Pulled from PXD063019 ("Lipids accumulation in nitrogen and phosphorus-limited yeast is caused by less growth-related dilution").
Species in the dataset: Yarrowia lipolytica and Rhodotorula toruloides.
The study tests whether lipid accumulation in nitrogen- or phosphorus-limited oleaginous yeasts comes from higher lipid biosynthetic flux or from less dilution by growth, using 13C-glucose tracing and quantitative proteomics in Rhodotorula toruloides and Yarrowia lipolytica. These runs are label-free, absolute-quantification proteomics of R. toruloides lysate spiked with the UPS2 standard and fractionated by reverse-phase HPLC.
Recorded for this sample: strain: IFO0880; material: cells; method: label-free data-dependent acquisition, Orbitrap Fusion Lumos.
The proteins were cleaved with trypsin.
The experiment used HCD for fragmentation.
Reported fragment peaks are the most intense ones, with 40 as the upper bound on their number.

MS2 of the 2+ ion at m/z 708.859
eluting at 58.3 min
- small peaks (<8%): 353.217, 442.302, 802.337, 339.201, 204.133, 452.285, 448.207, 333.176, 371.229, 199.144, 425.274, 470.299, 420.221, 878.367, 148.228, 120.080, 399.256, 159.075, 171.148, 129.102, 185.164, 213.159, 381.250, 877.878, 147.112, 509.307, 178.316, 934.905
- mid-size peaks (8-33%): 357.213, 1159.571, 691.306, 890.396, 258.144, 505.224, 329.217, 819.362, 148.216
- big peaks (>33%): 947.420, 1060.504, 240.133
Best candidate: ASVVLGAQWGDEGK
Match probability: 99%
Close rivals: none
Modifications: none | Formula: C62H97N17O21 | Theoretical neutral mass: 1415.7045 Da | Intensity explained: 88% | Bonds covered: 12 of 13 | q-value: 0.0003 | From protein: Adenylosuccinate synthetase (Rt10032_c03g1570, A0A511KAZ7) | Organism: Rhodotorula toruloides | Observed mass: 1415.703 Da | Residues whose order the peaks leave open: A1-S2
Matched peaks: y9 947.420; y10 1060.504; b3-H2O 240.133; b4 357.213; y11 1159.571; y6 691.306; y8 890.396; b3 258.144; y5 505.224; a4 329.217; y7 819.362; a5 442.302; y7-NH3 802.337; b4-H2O 339.201; y2 204.133; b5-H2O 452.285; y4 448.207; y3 333.176; int VV 199.144; b5 470.299; b2 159.075; int VV-CO 171.148; y1-H2O 129.102; int VL-CO 185.164; int VL 213.159; y1 147.112; b6-H2O 509.307